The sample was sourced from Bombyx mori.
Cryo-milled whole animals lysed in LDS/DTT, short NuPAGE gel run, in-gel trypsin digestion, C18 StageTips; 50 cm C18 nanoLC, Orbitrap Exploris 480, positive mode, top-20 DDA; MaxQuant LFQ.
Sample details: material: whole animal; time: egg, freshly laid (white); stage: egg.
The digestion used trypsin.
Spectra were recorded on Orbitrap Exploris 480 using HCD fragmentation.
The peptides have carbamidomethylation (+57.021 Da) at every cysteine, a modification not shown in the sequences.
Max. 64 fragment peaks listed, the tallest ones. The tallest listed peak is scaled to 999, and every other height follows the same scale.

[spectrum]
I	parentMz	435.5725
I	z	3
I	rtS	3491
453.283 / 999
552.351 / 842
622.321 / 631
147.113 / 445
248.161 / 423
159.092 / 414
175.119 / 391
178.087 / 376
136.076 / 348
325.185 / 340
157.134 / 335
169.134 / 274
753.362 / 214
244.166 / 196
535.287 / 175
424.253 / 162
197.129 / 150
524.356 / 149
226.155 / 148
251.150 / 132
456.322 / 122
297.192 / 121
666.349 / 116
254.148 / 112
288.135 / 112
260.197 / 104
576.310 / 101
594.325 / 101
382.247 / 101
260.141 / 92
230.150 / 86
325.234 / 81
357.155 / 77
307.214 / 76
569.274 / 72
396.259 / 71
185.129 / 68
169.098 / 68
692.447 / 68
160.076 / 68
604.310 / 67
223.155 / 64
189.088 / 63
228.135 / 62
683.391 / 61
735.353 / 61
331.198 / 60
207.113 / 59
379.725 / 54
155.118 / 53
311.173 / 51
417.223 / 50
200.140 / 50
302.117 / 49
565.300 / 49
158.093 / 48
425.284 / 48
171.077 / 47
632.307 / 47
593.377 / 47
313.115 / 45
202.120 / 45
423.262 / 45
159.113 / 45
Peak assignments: 147.113 = y1 +K, 248.161 = y2 +T, 535.287 = y4 +TW, 622.321 = y5 +S, 753.362 = y6 +M, 226.155 = b2 +KP, 382.247 = b4 +VG, 453.283 = b5 +A, 552.351 = b6 +V, 683.391 = b7 +M, 230.150 = y2-H2O, 604.310 = y5-H2O, 735.353 = y6-H2O, 307.214 = b3-H2O, 425.284 = a5, 524.356 = a6, 169.134 = internal PV-CO, 171.077 = internal ST-H2O, 189.088 = internal ST, 197.129 = internal PV, 228.135 = internal VGA, 254.148 = internal PVG, 260.141 = internal TW-CO, 288.135 = internal TW, 325.185 = internal PVGA, 424.253 = internal PVGAV, 159.092 = imm W
Ranked matches:
1. KPVGAVMSTWTK (prob. 99%)
Matched intensity: 62%
Bonds covered: 8 of 11
Residues the ladder does not order: K1-P2, V3-G4, T9-W10